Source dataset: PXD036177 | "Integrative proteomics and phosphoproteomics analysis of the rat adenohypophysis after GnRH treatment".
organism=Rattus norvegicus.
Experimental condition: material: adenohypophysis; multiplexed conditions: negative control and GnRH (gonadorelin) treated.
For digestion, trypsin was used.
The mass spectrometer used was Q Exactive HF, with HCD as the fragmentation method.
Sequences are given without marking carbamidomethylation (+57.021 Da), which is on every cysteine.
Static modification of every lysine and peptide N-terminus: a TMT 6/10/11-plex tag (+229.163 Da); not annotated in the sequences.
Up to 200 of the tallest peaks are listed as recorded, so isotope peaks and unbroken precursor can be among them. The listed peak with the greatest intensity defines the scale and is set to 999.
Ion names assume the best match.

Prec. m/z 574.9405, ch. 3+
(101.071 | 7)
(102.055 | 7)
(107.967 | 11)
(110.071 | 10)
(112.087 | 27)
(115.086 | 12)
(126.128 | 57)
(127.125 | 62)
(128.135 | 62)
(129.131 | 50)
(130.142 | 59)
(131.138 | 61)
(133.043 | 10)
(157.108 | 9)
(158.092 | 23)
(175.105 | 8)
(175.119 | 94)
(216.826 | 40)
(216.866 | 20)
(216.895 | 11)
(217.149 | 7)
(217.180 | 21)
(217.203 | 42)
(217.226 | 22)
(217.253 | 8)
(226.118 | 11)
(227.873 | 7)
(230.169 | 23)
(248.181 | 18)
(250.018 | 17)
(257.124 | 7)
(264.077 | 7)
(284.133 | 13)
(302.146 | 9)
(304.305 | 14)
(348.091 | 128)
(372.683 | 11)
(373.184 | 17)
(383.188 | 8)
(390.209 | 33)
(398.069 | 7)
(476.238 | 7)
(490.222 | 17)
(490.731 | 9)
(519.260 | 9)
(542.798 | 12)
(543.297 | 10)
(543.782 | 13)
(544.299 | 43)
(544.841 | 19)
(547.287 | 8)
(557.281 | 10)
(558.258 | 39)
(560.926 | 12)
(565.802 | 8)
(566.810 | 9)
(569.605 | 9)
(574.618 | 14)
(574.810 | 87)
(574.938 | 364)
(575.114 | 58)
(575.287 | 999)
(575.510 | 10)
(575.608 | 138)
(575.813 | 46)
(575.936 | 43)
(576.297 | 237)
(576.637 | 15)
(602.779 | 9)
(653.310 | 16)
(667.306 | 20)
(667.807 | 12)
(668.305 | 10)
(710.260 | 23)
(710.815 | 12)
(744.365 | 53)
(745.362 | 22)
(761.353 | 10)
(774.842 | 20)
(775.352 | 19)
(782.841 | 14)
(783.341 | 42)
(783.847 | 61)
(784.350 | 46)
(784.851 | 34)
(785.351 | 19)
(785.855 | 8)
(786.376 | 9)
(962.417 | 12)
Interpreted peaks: imm. Q (101.071); imm. E (102.055); imm. R-17 (112.087); reporter (126.128); reporter (127.125); reporter (128.135); reporter (129.131); reporter (130.142); reporter (131.138); imm. C(cam) (133.043); y1-18 (157.108); y1-17 (158.092); y1 (175.119); tag ion (230.169); y6^2 (372.683); y3-17 (373.184); y3 (390.209); b5^2 (490.222); y4 (519.260); precursor^3 (574.938); b7^2 (602.779); b8^2 (667.306); b8^2 isotope (667.807); b8^2 2nd isotope (668.305); b3 (710.260); b9^2 (710.815); y6 (744.365); y6 isotope (745.362); b10^2 (774.842); b5-17 (962.417)
Proposed peptides:
  CCCLRPQESQR | 99%
Monoisotopic mass: 1721.7963 Da | Matched intensity: 32% | Bond coverage: 6 of 10 | Observed mass: 1721.800 Da